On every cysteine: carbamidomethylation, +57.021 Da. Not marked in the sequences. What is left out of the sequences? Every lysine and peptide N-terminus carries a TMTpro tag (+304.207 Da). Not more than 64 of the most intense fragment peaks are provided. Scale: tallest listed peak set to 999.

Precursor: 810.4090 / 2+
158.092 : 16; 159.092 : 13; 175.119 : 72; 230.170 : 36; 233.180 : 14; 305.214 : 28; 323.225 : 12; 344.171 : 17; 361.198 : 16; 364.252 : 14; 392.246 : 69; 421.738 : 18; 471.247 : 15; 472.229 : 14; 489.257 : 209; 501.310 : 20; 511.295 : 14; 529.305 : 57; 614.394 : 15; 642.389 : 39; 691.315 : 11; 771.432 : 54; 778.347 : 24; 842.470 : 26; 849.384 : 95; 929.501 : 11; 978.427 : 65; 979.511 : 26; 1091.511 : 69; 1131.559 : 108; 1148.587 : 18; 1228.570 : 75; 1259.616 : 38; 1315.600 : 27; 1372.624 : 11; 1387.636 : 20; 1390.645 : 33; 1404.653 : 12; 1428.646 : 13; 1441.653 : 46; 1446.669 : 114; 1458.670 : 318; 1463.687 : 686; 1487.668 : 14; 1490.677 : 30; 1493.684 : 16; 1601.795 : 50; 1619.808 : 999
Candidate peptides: {"SHLEASSDQWR": "99%"}
Elemental formula: C63[13C]7H107N19[15N]2O23; Theoretical neutral mass: 1618.8024 Da; Precursor error: +0.6 ppm; Explained intensity: 60%; Protein match: Dystrophin-like (LOC103067136, A0A9F2RDY5); Protein positions: 69-79; Precursor neutral mass: 1618.803 Da
Assignments:
y1-NH3	158.092
imm W	159.092
y1	175.119
cleaved tag	305.214
y2-NH3	344.171
y2	361.198
a1	364.252
b1	392.246
b5++	421.738
y3-H2O	471.247
y3-NH3	472.229
y3	489.257
a2	501.310
b2-H2O	511.295
b2	529.305
a3	614.394
b3	642.389
y5	691.315
b4	771.432
y6	778.347
b5	842.470
y7	849.384
b6	929.501
y8	978.427
y9	1091.511
b8	1131.559
y10	1228.570
b9	1259.616
p	1619.808

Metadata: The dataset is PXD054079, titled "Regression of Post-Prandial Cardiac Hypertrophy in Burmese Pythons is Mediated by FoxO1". Sample source (organism): Python bivittatus. Recorded for this sample: material: heart ventricle tissue; mixed: pooled feeding timepoints (TMT multiplex). Digestion enzyme: trypsin. Measurements were performed with Q Exactive HF-X as the instrument. Processing: isotope clusters collapsed and converted to charge 1; other peaks left as measured.